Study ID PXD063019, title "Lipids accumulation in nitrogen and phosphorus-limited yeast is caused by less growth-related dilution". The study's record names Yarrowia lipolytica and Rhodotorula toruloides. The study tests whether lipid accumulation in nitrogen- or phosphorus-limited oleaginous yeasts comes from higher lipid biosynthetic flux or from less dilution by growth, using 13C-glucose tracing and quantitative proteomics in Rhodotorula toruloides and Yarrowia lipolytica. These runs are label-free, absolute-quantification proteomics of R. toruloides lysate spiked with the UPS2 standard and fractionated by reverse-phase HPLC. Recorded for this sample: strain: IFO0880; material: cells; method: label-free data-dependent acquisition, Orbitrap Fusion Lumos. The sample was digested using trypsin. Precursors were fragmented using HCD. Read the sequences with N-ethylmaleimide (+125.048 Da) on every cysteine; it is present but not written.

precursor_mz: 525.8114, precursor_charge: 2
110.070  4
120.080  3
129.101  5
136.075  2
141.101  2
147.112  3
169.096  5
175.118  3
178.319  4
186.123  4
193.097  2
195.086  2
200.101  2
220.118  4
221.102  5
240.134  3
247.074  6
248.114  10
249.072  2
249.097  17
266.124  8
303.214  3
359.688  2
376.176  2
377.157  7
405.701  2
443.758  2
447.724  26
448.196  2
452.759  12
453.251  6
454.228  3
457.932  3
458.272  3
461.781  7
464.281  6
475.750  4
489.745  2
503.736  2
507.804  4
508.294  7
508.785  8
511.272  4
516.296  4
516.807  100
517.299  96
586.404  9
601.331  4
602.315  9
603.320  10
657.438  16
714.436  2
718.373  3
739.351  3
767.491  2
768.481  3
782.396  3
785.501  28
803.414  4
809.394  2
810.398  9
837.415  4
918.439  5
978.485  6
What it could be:
  QHQAGLIRK (secure)
PTMs: none; Share of listed intensity explained: 63%; Protein: FGENESH: predicted gene_6.216 protein (FGENESH: predicted gene_6.216, A0A061B553); Taxon: Rhodotorula toruloides; Residues the ladder does not order: G5-I7
Explained peaks: precursor-H2O(2+) = 516.807; precursor-NH3(2+) = 517.299; y7 = 785.501; b2-NH3 = 249.097; y6 = 657.438; b8(2+) = 452.759; b2-H2O = 248.114; y5 = 586.404; b2 = 266.124; b3-NH3 = 377.157; y8(2+) = 461.781; y1-H2O = 129.101; immonium H = 110.070; y7-NH3 = 768.481; y1 = 147.112; y2 = 303.214; b4-NH3 = 448.196; b3-H2O = 376.176; b8-H2O(2+) = 443.758; int. QA = 200.101